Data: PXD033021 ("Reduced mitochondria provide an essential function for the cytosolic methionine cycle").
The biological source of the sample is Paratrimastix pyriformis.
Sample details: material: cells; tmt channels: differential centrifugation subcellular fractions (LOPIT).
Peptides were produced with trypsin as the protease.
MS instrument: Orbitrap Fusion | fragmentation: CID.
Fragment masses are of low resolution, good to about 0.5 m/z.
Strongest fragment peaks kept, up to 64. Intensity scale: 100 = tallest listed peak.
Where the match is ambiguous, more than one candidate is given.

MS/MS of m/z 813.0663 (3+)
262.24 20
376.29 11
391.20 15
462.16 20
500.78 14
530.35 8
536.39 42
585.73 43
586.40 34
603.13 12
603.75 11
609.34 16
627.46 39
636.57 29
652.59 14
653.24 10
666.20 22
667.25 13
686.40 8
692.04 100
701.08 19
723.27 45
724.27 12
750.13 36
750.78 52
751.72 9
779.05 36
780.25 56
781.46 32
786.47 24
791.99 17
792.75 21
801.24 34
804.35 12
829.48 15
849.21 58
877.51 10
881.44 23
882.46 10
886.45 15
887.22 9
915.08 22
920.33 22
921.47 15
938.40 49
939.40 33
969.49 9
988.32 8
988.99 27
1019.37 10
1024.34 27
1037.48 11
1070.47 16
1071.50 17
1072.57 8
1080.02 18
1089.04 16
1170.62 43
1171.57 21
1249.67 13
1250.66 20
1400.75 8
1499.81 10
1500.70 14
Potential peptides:
1. (tmt)-QAQEAQDAVTEVGTGGGFAESR	near certain, 99%
Molecular formula: C98[13C]4H162N29[15N]O39 | Monoisotopic mass: 2436.1720 Da | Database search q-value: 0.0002 | Species: Paratrimastix pyriformis | Observed mass: 2436.177 Da
Fragment ions: 262.24 y2+ | 391.20 y3+ | 462.16 y4+ | 609.34 y5+ | 666.20 y6+ | 723.27 y7+ | 780.25 y8+ | 881.44 y9+ | 938.40 y10+ | 1037.48 y11+ | 686.40 b4+ | 1071.50 b8+ | 536.39 b8++ | 1170.62 b9+ | 585.73 b9++ | 1400.75 b11+ | 701.08 b11++ | 1499.81 b12+ | 750.78 b12++ | 779.05 b13++ | 829.48 b14++ | 886.45 b16++ | 915.08 b17++ | 988.32 b18++ | 1024.34 b19++ | 920.33 y10-H2O+ | 692.04 b11-H2O++ | 849.21 b15-H2O++ | 877.51 b16-H2O++ | 724.27 y7+ M+1 | 882.46 y9+ M+1 | 921.47 y10-H2O+ M+1 | 939.40 y10+ M+1 | 1072.57 b8+ M+1 | 1171.57 b9+ M+1